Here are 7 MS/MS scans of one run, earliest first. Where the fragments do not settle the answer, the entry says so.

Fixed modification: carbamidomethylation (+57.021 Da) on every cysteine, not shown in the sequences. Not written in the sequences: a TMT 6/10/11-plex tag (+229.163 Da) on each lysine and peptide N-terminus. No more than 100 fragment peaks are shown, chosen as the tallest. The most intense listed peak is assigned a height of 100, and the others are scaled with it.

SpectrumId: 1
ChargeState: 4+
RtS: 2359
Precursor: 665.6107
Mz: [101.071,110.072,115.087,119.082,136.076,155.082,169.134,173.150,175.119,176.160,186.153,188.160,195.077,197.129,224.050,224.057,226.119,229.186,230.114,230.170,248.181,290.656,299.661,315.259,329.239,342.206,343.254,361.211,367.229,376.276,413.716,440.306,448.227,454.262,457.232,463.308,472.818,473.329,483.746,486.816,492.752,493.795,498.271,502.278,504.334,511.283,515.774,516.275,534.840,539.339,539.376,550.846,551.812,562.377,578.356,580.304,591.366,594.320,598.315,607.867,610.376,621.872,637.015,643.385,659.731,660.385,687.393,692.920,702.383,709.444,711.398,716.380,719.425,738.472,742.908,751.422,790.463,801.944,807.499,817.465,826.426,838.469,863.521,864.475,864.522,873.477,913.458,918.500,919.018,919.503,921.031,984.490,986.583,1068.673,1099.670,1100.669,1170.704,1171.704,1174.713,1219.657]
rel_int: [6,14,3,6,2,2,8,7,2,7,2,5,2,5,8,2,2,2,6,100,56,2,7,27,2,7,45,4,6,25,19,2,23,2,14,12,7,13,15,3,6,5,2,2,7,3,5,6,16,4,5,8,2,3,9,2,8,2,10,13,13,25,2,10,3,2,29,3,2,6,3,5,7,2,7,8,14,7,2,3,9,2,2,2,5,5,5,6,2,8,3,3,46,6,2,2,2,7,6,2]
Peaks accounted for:
| m/z | ion |
|---|---|
| 376.276 | y1 +K |
| 473.329 | y2 +P |
| 1068.673 | y7 |
| 534.840 | y7^2 |
| 578.356 | y8^2 +S |
| 621.872 | y9^2 +S |
| 687.393 | y10^2 +M |
| 751.422 | y11^2 +Q |
| 801.944 | y12^2 +T |
| 716.380 | y18^3 |
| 367.229 | b1 +H |
| 454.262 | b2 +S |
| 511.283 | b3 +G |
| 598.315 | b4 +S |
| 299.661 | b4^2 |
| 711.398 | b5 +L |
| 826.426 | b6 +D |
| 413.716 | b6^2 |
| 913.458 | b7 +S |
| 457.232 | b7^2 |
| 984.490 | b8 +A |
| 492.752 | b8^2 |
| 742.908 | y11-17^2 |
| 864.475 | y14-17^2 |
| 580.304 | b4-18 |
| 290.656 | b4-18^2 |
| 448.227 | b7-18^2 |
| 483.746 | b8-18^2 |
| 230.114 | int(SAA) |
| 101.071 | Imm-Q |
| 110.072 | Imm-H |
| 230.170 | intact tag |
First choice: HSGSLDSAATQMSSPQLTRPK as its M+2 isotope 99%

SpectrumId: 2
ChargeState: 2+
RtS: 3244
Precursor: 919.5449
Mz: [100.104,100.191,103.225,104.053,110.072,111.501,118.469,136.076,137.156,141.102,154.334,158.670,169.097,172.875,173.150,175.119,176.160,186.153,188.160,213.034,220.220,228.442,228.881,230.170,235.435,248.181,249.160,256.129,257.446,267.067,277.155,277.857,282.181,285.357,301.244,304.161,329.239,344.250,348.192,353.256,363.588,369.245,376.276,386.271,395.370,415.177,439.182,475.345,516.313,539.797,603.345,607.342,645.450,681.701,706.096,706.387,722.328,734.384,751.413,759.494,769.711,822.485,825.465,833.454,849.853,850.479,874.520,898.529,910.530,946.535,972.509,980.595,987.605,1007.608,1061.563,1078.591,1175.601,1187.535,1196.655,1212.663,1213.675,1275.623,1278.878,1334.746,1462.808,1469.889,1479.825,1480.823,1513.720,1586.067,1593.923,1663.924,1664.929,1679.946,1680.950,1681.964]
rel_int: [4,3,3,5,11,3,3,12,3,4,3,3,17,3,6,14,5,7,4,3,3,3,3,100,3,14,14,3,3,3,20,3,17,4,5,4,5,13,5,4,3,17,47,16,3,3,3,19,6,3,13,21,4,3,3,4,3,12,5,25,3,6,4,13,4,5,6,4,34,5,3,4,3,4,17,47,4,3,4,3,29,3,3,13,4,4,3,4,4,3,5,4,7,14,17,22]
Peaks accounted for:
| m/z | ion |
|---|---|
| 376.276 | y1 +K |
| 475.345 | y2 +V |
| 645.450 | y4 +GI |
| 759.494 | y5 +N |
| 874.520 | y6 +D |
| 987.605 | y7 +I |
| 386.271 | b1 +R |
| 751.413 | b4 +FSM |
| 850.479 | b5 +V |
| 1078.591 | b7 +ID |
| 539.797 | b7^2 |
| 516.313 | b2-17 |
| 603.345 | b3-17 |
| 734.384 | b4-17 |
| 833.454 | b5-17 |
| 946.535 | b6-17 |
| 1061.563 | b7-17 |
| 1175.601 | b8-17 |
| 822.485 | a5 |
| 910.530 | precursor-17^2 |
| 104.053 | Imm-M |
| 230.170 | intact tag |
First choice: RFSMVIDNGIVK as its M+1 isotope 99%

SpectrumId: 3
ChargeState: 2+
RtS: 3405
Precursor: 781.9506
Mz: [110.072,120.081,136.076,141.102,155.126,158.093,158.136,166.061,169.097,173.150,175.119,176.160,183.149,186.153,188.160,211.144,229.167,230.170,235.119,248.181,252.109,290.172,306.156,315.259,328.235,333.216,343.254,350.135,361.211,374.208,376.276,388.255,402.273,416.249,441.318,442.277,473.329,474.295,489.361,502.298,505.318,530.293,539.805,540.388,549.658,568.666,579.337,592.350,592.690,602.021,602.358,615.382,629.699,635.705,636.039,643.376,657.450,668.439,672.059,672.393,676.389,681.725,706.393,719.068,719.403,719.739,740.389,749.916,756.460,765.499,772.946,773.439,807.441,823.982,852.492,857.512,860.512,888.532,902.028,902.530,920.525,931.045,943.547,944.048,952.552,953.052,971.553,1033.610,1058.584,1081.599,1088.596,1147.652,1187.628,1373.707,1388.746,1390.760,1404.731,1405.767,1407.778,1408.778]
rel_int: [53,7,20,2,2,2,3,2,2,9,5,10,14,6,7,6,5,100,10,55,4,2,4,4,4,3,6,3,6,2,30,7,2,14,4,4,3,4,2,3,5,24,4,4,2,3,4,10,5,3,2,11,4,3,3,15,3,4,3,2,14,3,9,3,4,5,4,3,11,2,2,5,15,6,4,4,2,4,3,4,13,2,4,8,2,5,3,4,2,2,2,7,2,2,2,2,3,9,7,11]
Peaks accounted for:
| m/z | ion |
|---|---|
| 376.276 | y1 +K |
| 505.318 | y2 +E |
| 592.350 | y3 +S |
| 706.393 | y4 +N |
| 807.441 | y5 +T |
| 920.525 | y6 +L |
| 1033.610 | y7 +I |
| 1147.652 | y8 +N |
| 416.249 | b1 +W |
| 530.293 | b2 +N |
| 643.376 | b3 +I |
| 756.460 | b4 +L |
| 857.512 | b5 +T |
| 971.553 | b6 +N |
| 1058.584 | b7 +S |
| 1187.628 | b8 +E |
| 388.255 | a1 |
| 502.298 | a2 |
| 615.382 | a3 |
| 772.946 | precursor-18^2 |
| 773.439 | precursor-17^2 |
| 230.170 | intact tag |
First choice: WNILTNSEK 99%

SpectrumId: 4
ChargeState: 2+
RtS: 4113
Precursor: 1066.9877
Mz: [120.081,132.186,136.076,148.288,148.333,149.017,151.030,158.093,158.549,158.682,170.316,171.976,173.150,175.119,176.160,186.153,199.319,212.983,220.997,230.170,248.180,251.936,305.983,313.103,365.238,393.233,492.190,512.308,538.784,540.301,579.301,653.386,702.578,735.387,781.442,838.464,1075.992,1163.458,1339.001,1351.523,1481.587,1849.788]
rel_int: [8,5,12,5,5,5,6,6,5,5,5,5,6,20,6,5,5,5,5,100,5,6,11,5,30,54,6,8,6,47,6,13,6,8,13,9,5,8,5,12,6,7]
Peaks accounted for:
| m/z | ion |
|---|---|
| 175.119 | y1 +R |
| 1163.458 | y10 |
| 1351.523 | y12 +GM |
| 393.233 | b1 +Y |
| 540.301 | b2 +F |
| 653.386 | b3 +L |
| 781.442 | b4 +Q |
| 838.464 | b5 +G |
| 158.093 | y1-17 |
| 365.238 | a1 |
| 512.308 | a2 |
| 120.081 | Imm-F |
| 136.076 | Imm-Y |
| 230.170 | intact tag |
First choice: YFLQGMGYMASSCMTR as its M+1 isotope 90%

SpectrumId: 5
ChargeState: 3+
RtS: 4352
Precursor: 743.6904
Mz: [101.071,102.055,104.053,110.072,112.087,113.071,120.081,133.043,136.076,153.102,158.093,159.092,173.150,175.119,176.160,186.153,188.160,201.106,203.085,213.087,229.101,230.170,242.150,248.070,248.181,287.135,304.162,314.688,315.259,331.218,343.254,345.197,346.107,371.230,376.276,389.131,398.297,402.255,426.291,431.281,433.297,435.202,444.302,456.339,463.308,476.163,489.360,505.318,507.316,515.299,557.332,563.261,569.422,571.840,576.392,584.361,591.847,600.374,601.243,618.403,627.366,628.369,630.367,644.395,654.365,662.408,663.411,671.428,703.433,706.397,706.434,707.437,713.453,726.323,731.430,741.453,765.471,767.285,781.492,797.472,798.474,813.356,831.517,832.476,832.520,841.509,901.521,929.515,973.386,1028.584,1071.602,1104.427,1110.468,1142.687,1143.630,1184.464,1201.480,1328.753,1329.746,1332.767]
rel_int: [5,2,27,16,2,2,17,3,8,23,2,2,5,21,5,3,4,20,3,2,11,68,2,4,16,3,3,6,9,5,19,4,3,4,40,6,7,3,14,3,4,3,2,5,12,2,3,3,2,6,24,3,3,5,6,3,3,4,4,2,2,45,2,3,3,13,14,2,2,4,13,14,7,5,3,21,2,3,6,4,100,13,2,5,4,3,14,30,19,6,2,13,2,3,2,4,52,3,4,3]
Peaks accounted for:
| m/z | ion |
|---|---|
| 175.119 | y1 +R |
| 304.162 | y2 +E |
| 435.202 | y3 +M |
| 563.261 | y4 +Q |
| 726.323 | y5 +Y |
| 813.356 | y6 +S |
| 973.386 | y7 +C |
| 1104.427 | y8 +M |
| 1201.480 | y9 +P |
| 601.243 | y9^2 |
| 426.291 | b2 +PV |
| 557.332 | b3 +M |
| 628.369 | b4 +A |
| 741.453 | b5 +L |
| 798.474 | b6 +G |
| 929.515 | b7 +M |
| 1028.584 | b8 +V |
| 158.093 | y1-17 |
| 287.135 | y2-17 |
| 1184.464 | y9-17 |
| 398.297 | a2 |
| 600.374 | a4 |
| 901.521 | a7 |
| 201.106 | int(PM-28) |
| 203.085 | int(MA) |
| 229.101 | int(PM) |
| 242.150 | int(ALG) |
| 248.070 | int(CS) |
| 389.131 | int(PMC) |
| 476.163 | int(PMCS) |
| 767.285 | int(PMCSYQ) |
| 101.071 | Imm-Q |
| 102.055 | Imm-E |
| 104.053 | Imm-M |
| 112.087 | Imm-R-17 |
| 133.043 | Imm-C(cam) |
| 136.076 | Imm-Y |
| 230.170 | intact tag |
First choice: PVMALGMVPMCSYQMER 99%

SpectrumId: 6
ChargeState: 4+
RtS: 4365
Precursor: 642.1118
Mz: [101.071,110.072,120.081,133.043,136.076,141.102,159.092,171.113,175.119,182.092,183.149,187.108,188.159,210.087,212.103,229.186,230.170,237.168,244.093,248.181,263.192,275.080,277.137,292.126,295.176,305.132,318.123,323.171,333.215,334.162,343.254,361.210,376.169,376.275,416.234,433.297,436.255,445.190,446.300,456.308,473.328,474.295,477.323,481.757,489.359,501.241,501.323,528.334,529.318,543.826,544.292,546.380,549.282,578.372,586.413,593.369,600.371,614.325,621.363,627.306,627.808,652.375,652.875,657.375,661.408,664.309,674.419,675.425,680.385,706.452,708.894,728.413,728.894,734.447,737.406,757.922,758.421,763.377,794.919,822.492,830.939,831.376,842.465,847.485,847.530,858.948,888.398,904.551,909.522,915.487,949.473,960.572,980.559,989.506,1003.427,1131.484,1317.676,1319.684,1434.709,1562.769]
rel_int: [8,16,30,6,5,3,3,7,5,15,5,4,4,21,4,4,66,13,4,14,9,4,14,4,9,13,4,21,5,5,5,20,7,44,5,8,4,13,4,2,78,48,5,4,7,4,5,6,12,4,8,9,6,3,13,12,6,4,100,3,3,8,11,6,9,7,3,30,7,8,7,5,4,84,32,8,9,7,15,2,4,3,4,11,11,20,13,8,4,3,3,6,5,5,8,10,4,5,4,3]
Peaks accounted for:
| m/z | ion |
|---|---|
| 376.275 | y1 +K |
| 473.328 | y2 +P |
| 237.168 | y2^2 |
| 586.413 | y3 +L |
| 543.826 | y7^2 |
| 600.371 | y8^2 +I |
| 680.385 | y9^2 +C |
| 708.894 | y10^2 +G |
| 737.406 | y11^2 +G |
| 794.919 | y12^2 +D |
| 858.948 | y14^2 +GA |
| 915.487 | y15^2 +L |
| 361.210 | b1 +M |
| 474.295 | b2 +L |
| 621.363 | b3 +F |
| 734.447 | b4 +L |
| 847.530 | b5 +L |
| 904.551 | b6 +G |
| 989.506 | b16^2 |
| 728.894 | y11-17^2 |
| 333.215 | a1 |
| 446.300 | a2 |
| 593.369 | a3 |
| 706.452 | a4 |
| 171.113 | int(LG) |
| 244.093 | int(QD) |
| 275.080 | int(GGC) |
| 501.241 | int(TRQD) |
| 101.071 | Imm-Q |
| 120.081 | Imm-F |
| 133.043 | Imm-C(cam) |
| 230.170 | intact tag |
First choice: MLFLLGADGGCITRQDLPK as its M+2 isotope 99%

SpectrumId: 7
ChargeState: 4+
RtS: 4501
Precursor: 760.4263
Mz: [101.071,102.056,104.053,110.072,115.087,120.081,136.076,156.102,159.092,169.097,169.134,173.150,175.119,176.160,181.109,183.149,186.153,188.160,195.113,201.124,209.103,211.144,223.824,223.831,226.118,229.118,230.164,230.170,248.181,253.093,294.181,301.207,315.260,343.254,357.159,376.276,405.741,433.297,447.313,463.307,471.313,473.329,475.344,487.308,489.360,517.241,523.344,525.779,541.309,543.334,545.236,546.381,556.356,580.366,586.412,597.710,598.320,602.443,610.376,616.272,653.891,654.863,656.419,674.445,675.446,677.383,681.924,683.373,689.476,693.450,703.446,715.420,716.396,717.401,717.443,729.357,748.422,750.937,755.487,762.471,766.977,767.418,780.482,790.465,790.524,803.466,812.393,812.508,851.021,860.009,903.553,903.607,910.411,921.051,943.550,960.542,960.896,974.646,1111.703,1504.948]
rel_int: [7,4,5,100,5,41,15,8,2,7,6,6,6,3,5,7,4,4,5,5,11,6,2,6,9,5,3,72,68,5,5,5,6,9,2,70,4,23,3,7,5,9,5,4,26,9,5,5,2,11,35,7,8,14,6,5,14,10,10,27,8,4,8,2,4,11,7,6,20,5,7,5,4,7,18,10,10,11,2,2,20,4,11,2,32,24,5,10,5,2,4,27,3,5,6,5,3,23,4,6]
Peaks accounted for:
| m/z | ion |
|---|---|
| 376.276 | y1 +K |
| 523.344 | y2 +F |
| 580.366 | y3 +G |
| 693.450 | y4 +I |
| 780.482 | y5 +S |
| 343.254 | b1 +L |
| 543.334 | b3 +AE |
| 656.419 | b4 +I |
| 755.487 | b5 +V |
| 812.508 | b6 +G |
| 943.550 | b7 +M |
| 598.320 | b9^2 +HD |
| 654.863 | b10^2 +L |
| 683.373 | b11^2 +G |
| 762.471 | y5-18 |
| 767.418 | b13-18^2 |
| 315.260 | a1 |
| 101.071 | Imm-Q |
| 102.056 | Imm-E |
| 104.053 | Imm-M |
| 110.072 | Imm-H |
| 120.081 | Imm-F |
| 230.170 | intact tag |
First choice: LAEIVGMHDLGVSVTLGAHQSIGFK as its M+1 isotope 80%; or LAEIVGMHDLGVSVTLGAHQ(+0.98)SIGFK 20%

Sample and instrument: Sample source (organism): Mus musculus. Sample conditions: strain: C57BL/6J; material: heart left ventricle. Enzymatic digestion was performed using trypsin. These are HCD spectra acquired on Q Exactive.